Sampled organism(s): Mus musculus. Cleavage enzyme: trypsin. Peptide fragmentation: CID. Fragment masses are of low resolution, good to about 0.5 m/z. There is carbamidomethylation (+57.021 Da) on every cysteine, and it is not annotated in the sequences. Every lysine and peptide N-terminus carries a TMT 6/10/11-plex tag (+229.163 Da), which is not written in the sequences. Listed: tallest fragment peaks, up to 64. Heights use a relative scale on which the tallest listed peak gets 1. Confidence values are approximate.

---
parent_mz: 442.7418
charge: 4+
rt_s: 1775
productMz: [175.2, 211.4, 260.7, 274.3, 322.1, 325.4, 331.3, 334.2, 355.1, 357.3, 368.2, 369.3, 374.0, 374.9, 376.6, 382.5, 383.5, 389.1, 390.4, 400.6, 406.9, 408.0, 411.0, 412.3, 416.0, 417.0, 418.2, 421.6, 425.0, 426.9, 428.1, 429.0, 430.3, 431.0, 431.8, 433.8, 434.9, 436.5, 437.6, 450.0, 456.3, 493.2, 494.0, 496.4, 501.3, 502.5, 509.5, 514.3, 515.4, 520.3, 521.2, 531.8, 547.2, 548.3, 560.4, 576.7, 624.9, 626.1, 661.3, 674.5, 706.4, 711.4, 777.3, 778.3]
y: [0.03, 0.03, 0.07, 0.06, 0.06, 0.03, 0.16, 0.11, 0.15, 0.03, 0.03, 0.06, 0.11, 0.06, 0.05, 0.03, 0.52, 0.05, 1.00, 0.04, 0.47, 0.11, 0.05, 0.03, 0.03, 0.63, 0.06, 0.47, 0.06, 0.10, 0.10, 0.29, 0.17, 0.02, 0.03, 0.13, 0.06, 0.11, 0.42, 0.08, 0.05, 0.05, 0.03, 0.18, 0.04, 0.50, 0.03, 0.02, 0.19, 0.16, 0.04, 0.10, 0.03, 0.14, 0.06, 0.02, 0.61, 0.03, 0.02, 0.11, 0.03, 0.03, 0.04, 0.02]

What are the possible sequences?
{"RQNHPEAGEVFVR": "99%"}

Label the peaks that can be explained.
175.2 (y1), 274.3 (y2), 331.3 (b6^3), 355.1 (b7^3), 383.5 (b4^2), 417.0 (b9^3), 450.0 (b10^3), 496.4 (b6^2 or b2-H2O), 502.5 (y9^2), 514.3 (b2), 520.3 (y4), 521.2 (y4+i), 531.8 (b7^2), 560.4 (b8^2), 624.9 (b9^2), 674.5 (b10^2), 706.4 (y6)